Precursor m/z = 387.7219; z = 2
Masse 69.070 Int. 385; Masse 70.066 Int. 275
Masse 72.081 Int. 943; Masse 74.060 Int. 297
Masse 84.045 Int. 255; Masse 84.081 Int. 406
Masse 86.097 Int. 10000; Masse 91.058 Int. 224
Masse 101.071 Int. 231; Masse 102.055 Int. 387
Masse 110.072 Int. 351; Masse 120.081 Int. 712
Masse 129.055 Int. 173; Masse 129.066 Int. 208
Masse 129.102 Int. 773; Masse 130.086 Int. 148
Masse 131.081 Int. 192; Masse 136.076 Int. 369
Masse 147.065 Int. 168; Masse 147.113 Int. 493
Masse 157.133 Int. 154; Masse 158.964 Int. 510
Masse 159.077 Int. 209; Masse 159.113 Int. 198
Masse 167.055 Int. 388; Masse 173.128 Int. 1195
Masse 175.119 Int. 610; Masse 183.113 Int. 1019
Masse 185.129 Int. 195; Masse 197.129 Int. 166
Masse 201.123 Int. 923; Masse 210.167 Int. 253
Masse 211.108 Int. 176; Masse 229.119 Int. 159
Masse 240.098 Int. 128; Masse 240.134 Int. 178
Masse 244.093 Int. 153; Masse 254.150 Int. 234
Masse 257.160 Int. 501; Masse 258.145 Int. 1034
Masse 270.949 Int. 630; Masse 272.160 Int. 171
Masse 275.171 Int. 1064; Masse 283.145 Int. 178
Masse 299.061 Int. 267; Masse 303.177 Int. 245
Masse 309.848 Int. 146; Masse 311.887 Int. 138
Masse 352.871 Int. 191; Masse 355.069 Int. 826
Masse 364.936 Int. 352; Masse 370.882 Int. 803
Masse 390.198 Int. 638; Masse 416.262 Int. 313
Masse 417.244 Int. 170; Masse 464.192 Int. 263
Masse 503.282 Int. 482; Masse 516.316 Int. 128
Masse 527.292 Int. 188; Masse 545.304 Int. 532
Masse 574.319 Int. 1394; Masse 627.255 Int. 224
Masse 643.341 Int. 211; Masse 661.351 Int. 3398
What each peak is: {"147.113": "y1+ +K", "275.171": "y2+ +Q", "390.198": "y3+ +D", "503.282": "y4+ +L", "574.319": "y5+ +A", "661.351": "y6+ +S", "201.123": "b2+ +IS", "272.160": "b3+ +A", "129.102": "y1-H2O+", "130.086": "y1-NH3+", "257.160": "y2-H2O+", "258.145": "y2-NH3+", "643.341": "y6-H2O+", "183.113": "b2-H2O+", "254.150": "b3-H2O+", "173.128": "a2+", "131.081": "int(SA-CO)", "157.133": "int(AL-CO)", "159.077": "int(SA)", "185.129": "int(AL)", "229.119": "int(LD)", "244.093": "int(DQ)", "84.045": "immonium Q-NH3", "84.081": "immonium K-NH3", "86.097": "immonium L/I", "101.071": "immonium Q"}
What it could be:
1) ISALDQK, 0.99
Formula: C33H59N9O12; Monoisotopic mass: 773.4283 Da; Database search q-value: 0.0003; Protein: Uncharacterized protein (NVIE_008720, A0A060HEJ8); Protein's organism: Nitrososphaera viennensis; Neutral mass: 773.429 Da

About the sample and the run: Source species: Nitrososphaera viennensis EN76. Proteins were cut into peptides with trypsin. Analysis was carried out on Q Exactive HF. Fragments with a clear isotope pattern were recalculated as singly charged ions.